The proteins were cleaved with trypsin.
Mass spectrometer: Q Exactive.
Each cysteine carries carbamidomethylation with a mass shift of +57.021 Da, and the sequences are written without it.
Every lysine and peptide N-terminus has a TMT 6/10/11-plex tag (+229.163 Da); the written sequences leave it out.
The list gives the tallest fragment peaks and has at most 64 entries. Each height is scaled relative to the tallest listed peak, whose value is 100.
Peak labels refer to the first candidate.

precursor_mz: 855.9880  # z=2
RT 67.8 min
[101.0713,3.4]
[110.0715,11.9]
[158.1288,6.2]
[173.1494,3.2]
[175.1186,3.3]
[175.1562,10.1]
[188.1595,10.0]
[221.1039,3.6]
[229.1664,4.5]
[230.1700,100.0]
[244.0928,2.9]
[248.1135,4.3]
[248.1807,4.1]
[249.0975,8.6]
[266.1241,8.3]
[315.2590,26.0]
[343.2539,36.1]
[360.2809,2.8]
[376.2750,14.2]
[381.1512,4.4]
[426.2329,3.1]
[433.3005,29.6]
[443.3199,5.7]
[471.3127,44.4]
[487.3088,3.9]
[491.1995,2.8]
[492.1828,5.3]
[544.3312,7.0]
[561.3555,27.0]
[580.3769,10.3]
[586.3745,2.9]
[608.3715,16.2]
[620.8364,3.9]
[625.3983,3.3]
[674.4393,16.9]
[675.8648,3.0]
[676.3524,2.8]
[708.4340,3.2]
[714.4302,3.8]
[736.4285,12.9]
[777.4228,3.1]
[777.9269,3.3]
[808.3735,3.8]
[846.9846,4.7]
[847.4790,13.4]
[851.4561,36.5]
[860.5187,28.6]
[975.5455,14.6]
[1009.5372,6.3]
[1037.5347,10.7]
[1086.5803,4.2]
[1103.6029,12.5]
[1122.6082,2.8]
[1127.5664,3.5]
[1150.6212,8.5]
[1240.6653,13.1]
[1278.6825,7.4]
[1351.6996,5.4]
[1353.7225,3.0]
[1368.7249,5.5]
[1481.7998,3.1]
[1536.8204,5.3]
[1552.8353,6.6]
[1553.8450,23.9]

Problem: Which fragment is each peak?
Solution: y1 +K at 376.2750, y2 +G at 433.3005, y3 +Q at 561.3555, y4 +L at 674.4393, y5 +W at 860.5187, y6 +D at 975.5455, y7 +Q at 1103.6029, y8 +H at 1240.6653, y8^2 at 620.8364, y9 +Q at 1368.7249, b1 +I at 343.2539, b2 +Q at 471.3127, b3 +H at 608.3715, b4 +Q at 736.4285, b5 +D at 851.4561, b5^2 at 426.2329, b6 +W at 1037.5347, b7 +L at 1150.6212, b8 +Q at 1278.6825, y3-17 at 544.3312, y7-17 at 1086.5803, y9-17 at 1351.6996, y9-18^2 at 675.8648, y9-17^2 at 676.3524, a1 at 315.2590, a2 at 443.3199, a3 at 580.3769, a4 at 708.4340, a6 at 1009.5372, precursor-18^2 at 846.9846, precursor-17^2 at 847.4790, internal-QD at 244.0928, internal-QH at 266.1241, internal-HQD at 381.1512, immonium Q at 101.0713, immonium H at 110.0715, cleaved tag at 230.1700

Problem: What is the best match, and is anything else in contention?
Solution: IQHQDWLQGK (near certain, 99%)

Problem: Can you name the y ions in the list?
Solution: y1, y2, y3, y4, y5, y6, y7, y8 and y9.

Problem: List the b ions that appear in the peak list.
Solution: b1, b2, b3, b4, b5, b6, b7 and b8.

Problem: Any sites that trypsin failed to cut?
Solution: The peptide contains none.

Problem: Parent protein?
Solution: Ig-like domain-containing protein (A0A3Q1LPG0), residues 212 to 221 (shared; other genes: 1).